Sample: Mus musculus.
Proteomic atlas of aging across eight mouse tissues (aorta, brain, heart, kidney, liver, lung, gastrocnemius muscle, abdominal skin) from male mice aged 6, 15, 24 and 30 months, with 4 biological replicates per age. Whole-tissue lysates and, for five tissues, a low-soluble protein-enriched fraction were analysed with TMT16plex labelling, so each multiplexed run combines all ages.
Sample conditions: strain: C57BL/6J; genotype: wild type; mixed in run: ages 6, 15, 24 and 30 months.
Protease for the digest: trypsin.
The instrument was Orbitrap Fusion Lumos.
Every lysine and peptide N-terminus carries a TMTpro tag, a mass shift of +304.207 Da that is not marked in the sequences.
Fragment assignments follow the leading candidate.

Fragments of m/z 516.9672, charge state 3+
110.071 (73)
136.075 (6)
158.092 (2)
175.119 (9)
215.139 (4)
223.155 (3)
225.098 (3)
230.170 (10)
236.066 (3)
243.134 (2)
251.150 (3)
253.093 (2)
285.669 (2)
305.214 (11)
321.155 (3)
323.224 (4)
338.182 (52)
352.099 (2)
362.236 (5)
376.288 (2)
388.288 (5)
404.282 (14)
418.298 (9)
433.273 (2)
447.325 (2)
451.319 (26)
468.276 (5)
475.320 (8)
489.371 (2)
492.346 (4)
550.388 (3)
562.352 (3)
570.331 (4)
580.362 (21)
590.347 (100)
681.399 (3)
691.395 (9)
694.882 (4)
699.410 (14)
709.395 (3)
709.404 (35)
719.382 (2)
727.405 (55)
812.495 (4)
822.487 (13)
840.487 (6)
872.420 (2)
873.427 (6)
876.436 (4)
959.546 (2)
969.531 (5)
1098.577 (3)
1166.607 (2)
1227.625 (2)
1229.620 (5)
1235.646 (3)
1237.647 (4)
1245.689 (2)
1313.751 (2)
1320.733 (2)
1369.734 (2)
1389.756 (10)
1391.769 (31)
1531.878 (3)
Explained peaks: 451.319 -> y_1 | 580.362 -> y_2 | 709.404 -> y_3 | 822.487 -> y_4 | 959.546 -> y_5 | 362.236 -> b_1 | 475.320 -> b_2 | 590.347 -> b_3 | 727.405 -> b_4 | 840.487 -> b_5 | 969.531 -> b_6 | 1098.577 -> b_7 | 691.395 -> y_3-H2O | 709.395 -> b_4-H2O | 447.325 -> a_2 | 562.352 -> a_3 | 699.410 -> a_4 | 812.495 -> a_5 | 215.139 -> internal LE-CO | 223.155 -> internal HL-CO | 225.098 -> internal DH-CO | 243.134 -> internal LE | 251.150 -> internal HL | 253.093 -> internal DH | 110.071 -> imm. H | 305.214 -> intact tag
Leading candidate: GLDHLEEK (99%)
Modified residues: only the fixed ones; Molecular formula: C56[13C]14H115N13[15N]4O21; Calculated mass: 1547.8805 Da; Backbone bonds with an ion: 7 of 7; Protein match: Perilipin-1 (Plin1, Q8CGN5); Position in protein: 94-101; Observed mass: 1547.880 Da; Order not shown by the fragments: none